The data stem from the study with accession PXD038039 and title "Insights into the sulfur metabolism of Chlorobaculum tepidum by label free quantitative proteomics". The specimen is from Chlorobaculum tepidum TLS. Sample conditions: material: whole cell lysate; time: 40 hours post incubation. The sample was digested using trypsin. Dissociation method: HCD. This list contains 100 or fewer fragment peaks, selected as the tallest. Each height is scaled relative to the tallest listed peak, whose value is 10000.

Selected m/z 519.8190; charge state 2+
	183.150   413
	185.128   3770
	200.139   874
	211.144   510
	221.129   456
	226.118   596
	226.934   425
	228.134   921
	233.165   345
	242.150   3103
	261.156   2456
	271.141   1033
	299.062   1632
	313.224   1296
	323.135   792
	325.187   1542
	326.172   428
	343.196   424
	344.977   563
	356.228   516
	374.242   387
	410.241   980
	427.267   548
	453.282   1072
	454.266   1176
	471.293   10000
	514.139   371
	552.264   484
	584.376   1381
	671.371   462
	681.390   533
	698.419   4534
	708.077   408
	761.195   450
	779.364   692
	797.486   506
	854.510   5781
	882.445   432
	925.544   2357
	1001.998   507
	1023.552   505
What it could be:
#1 LAGVNLPLNK - 0.99
Theoretical neutral mass: 1037.6233 Da
Precursor mass error: +0.1 ppm
Matched intensity: 77%
Protein match: Small ribosomal subunit protein uS13 (rpsM, Q8KAJ5)
Location: 3-12
Observed mass: 1037.623 Da
Residues whose order the peaks leave open: N9-K10
What each peak is:
- 471.293: y4
- 854.510: y8
- 698.419: y6
- 185.128: b2
- 242.150: b3
- 261.156: y2
- 925.544: y9
- 325.187: internal NLP
- 584.376: y5
- 454.266: y4-17
- 453.282: y4-18
- 271.141: internal GVN
- 228.134: internal NL
- 200.139: internal NL-28
- 681.390: y6-17
- 356.228: y3-18
- 211.144: internal LP
- 797.486: y7
- 183.150: internal LP-28
- 374.242: y3